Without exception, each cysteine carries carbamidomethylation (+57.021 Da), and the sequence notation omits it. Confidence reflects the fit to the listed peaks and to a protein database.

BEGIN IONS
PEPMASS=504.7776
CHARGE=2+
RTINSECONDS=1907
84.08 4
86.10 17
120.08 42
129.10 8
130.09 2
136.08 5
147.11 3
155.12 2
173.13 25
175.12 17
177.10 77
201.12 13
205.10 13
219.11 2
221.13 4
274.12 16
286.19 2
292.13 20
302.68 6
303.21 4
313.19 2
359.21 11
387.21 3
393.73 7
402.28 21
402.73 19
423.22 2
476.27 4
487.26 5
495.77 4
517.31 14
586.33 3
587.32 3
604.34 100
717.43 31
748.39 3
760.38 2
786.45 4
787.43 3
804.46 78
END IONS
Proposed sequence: GFSISDVKR
Match confidence: 99%
Also possible: none
Elemental formula: C44H73N13O14; Share of listed intensity explained: 93%; Backbone bonds with an ion: 8 of 8; Source protein: Protein DETOXIFICATION (KIW84_020029, A0A9D4Y6A6); Taxon: Pisum sativum; Observed mass: 1007.541 Da
Peaks accounted for: 175.12 y1, 303.21 y2, 402.28 y3, 517.31 y4, 604.34 y5, 302.68 y5^2, 717.43 y6, 359.21 y6^2, 804.46 y7, 402.73 y7^2, 476.27 y8^2, 205.10 b2, 292.13 b3, 286.19 y2-NH3, 586.33 y5-H2O, 587.32 y5-NH3, 786.45 y7-H2O, 787.43 y7-NH3, 393.73 y7-H2O^2, 274.12 b3-H2O, 387.21 b4-H2O, 177.10 a2, 495.77 prec-H2O^2, 173.13 internal SI-CO, 201.12 internal SI, 84.08 Imm-K-NH3, 86.10 Imm-L/I, 120.08 Imm-F

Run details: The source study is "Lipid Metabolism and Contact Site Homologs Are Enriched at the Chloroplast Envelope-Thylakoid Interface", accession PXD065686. Sample from Lathyrus oleraceus. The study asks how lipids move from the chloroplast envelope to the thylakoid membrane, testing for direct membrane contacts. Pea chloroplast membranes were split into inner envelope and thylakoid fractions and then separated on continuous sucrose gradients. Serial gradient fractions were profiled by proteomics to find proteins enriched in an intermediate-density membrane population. Sample conditions: material: chloroplast membrane fraction; extract: sucrose gradient membrane fraction, in-gel tryptic digest. Digestion: trypsin. These spectra were measured on Orbitrap Eclipse.